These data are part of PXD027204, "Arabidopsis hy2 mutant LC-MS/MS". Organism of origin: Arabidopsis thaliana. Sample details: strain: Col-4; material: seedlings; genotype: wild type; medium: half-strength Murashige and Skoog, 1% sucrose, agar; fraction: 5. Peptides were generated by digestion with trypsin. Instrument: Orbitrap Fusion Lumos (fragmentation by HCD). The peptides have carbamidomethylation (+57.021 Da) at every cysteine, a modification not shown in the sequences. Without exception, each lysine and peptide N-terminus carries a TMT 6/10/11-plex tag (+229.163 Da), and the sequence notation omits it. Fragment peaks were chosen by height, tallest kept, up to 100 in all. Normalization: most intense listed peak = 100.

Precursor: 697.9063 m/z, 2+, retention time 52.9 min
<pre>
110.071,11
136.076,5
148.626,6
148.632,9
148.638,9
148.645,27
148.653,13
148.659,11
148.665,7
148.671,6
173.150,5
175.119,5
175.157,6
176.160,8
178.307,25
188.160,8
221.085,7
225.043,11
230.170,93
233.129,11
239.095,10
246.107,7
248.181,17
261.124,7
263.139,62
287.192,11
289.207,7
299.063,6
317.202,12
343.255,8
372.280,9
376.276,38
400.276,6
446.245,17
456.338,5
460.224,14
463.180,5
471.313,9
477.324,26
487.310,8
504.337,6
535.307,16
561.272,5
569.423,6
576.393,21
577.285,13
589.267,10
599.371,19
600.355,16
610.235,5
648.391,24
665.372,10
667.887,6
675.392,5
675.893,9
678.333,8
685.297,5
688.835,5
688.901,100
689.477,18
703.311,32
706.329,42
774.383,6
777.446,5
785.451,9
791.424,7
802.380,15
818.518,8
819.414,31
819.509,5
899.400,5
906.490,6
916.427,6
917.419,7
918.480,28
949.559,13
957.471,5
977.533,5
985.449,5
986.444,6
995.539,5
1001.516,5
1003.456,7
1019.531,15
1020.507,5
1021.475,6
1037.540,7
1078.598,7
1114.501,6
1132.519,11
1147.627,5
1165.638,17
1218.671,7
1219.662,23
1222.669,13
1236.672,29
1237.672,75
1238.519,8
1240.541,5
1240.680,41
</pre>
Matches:
* SEMEIVTK 99%
Modifications: only the fixed ones | Monoisotopic mass: 1393.7892 Da | Error: +6.3 ppm | Share of listed intensity explained: 36% | Measured neutral mass: 1393.798 Da | Residues the ladder does not order: none
Fragment ions:
m/z 376.276: y1+
m/z 477.324: y2+
m/z 576.393: y3+
m/z 689.477: y4+
m/z 818.518: y5+
m/z 949.559: y6+
m/z 1078.598: y7+
m/z 317.202: b1+
m/z 446.245: b2+
m/z 577.285: b3+
m/z 706.329: b4+
m/z 819.414: b5+
m/z 918.480: b6+
m/z 1019.531: b7+
m/z 1001.516: b7-H2O+
m/z 289.207: a1+
m/z 678.333: a4+
m/z 688.901: precursor-H2O++
m/z 230.170: whole tag